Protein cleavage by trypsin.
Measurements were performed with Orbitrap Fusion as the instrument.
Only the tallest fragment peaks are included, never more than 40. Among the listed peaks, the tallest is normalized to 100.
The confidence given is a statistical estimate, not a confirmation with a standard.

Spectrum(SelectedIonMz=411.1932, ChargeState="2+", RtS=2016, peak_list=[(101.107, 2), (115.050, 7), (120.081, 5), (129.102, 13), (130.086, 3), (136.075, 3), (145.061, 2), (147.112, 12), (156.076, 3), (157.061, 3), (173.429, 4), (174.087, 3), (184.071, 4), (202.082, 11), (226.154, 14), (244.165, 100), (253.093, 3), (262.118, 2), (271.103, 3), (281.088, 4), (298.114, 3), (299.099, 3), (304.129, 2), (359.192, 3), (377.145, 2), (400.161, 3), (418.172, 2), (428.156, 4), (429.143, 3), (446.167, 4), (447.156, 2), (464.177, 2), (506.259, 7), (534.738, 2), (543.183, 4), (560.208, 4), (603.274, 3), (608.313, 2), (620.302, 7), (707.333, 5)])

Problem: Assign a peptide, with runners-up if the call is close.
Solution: GGSNFDPK
Match confidence: 99%
Other candidates: none

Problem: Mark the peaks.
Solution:
mz,ion
101.107,imm. K
115.050,b2
120.081,imm. F
129.102,y1-H2O
130.086,y1-NH3
145.061,internal GS
147.112,y1
174.087,a3
184.071,b3-H2O
202.082,b3
226.154,y2-H2O
244.165,y2
262.118,internal NF
298.114,b4-H2O
299.099,b4-NH3
359.192,y3
377.145,internal NFD
446.167,b5-NH3
464.177,internal SNFD
506.259,y4
560.208,b6-H2O
603.274,y5-NH3
620.302,y5
707.333,y6

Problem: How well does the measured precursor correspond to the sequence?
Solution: The expected m/z is 411.1930, making the error +0.4 ppm.

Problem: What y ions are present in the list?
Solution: y1, y2, y3, y4, y5 and y6.

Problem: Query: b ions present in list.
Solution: b2 and b3.